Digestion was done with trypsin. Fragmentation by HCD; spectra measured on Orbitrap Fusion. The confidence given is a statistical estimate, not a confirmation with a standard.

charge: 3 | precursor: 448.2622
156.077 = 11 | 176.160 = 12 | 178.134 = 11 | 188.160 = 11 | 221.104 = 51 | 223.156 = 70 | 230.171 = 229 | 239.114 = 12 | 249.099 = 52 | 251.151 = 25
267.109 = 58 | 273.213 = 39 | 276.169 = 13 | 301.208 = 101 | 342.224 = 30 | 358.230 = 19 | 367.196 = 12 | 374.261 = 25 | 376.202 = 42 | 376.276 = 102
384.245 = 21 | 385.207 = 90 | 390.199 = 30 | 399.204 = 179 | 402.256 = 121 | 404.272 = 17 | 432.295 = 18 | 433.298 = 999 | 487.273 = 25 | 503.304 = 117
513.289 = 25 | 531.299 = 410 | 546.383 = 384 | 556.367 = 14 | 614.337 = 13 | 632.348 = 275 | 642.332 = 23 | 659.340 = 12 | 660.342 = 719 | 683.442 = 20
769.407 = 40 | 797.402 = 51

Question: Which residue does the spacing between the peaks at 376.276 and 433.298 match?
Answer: The separation is 57.022, consistent with glycine (G) at residue mass 57.021.

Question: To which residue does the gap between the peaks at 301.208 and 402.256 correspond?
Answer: The spacing of 101.048 matches threonine (T), whose residue mass is 101.048.

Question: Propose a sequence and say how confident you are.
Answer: [+229.1629]-ATEEHIGK[+229.1629] (99%)

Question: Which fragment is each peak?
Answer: 223.156 int(HI-CO); 230.171 tag ion; 239.114 int(EH-CO); 249.099 int(EH-H2O); 251.151 int(HI); 267.109 int(EH); 273.213 a1; 301.208 b1; 342.224 y4^2; 374.261 a2; 376.276 y1; 384.245 b2-H2O; 390.199 b5-H2O^2; 399.204 b5^2; 402.256 b2; 433.298 y2; 503.304 a3; 513.289 b3-H2O; 531.299 b3; 546.383 y3; 632.348 a4; 642.332 b4-H2O; 660.342 b4; 683.442 y4; 769.407 a5; 797.402 b5

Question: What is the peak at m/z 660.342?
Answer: At m/z 660.342: b4, corresponding to the first 4 residues (ATEE), charge 1+.

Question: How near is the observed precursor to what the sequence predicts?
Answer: Since the calculated m/z is 448.2625, the error works out to -0.8 ppm.

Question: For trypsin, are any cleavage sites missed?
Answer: It has none.